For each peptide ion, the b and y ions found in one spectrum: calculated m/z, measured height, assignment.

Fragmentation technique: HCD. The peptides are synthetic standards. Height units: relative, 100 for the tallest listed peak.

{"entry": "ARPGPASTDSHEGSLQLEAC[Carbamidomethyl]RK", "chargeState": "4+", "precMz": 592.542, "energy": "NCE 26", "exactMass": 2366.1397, "mz_array": [147.113,228.146,267.644,275.658,319.174,332.166,382.220,388.708,452.737,463.245,470.728,476.574,505.584,531.253,534.282,539.257,543.927,550.310,577.609,581.306,603.779,632.289,637.342,645.827,663.324,675.805,714.008,732.347,738.389,757.873,776.408,796.377,815.386,852.919,853.416,909.426,917.440,940.448], "intensity_array": [11,11,8,5,9,11,5,23,9,13,9,23,83,8,39,13,14,8,11,18,29,6,11,38,64,46,37,49,11,20,50,100,13,16,67,12,14,13], "ann": ["y1","b2","y4++","b6++","b7++","y5++","b4","y6++","y7++","y3","b10++","y12+++","y13+++","b16+++","y4","b11++","y14+++","b6","y15+++","y10++","b12++","b13++","b7","y11++","y5","b14++","y20+++","b15++","b8","y13++","y6","b16++","y14++","b17++","b9","y16++","b18++","b10"]}

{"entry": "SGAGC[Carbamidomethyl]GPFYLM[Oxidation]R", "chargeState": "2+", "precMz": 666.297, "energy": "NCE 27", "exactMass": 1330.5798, "mz_array": [145.061,175.119,216.098,273.119,322.154,421.715,433.150,435.238,450.226,490.171,530.241,558.752,594.270,598.302,622.781,734.293,745.370,842.423,897.356,899.444,1010.440,1059.475,1116.496,1157.475,1187.534], "intensity_array": [15,19,17,19,18,11,19,28,10,7,23,14,14,24,4,5,7,53,4,100,2,19,26,1,1], "ann": ["b2","y1","b3","b4","y2","y6++","b5","y3","y7++","b6","y8++","y9++","y10++","y4","y11++","b8","y5","y6","b9","y7","b10","y8","y9","b11","y10"]}

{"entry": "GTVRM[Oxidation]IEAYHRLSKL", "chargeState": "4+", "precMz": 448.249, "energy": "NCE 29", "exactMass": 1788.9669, "mz_array": [132.102,159.076,207.627,258.145,260.197,281.144,306.184,308.711,329.863,337.686,347.229,377.240,410.572,414.246,458.772,460.313,494.290,511.617,544.640,553.631,558.812,561.281,578.322,615.354,616.414,674.365,688.871,753.473,803.408,916.536,987.573], "intensity_array": [17,25,4,2,9,10,1,1,4,2,3,21,2,9,21,3,78,39,100,10,42,20,6,10,8,9,3,16,3,3,2], "ann": ["y1","b2","b4++","b3","y2","b5++","y7+++","y5++","y8+++","b6++","y3","y6++","y10+++","b4","y7++","y4","y8++","y12+++","y13+++","b14+++","y9++","b5","y14+++","y10++","y5","b6","y11++","y6","b7","y7","y8"]}

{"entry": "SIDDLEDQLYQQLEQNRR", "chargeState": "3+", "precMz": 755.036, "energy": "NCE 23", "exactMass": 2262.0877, "mz_array": [201.123,316.150,408.228,431.177,536.286,544.261,617.818,673.304,674.360,738.389,795.903,860.424,916.966,974.480,1031.993], "intensity_array": [19,5,1,5,1,4,4,2,3,3,18,29,12,14,100], "ann": ["b2","b3","y6++","b4","y8++","b5","y9++","b6","y10++","y11++","y12++","y13++","y14++","y15++","y16++"]}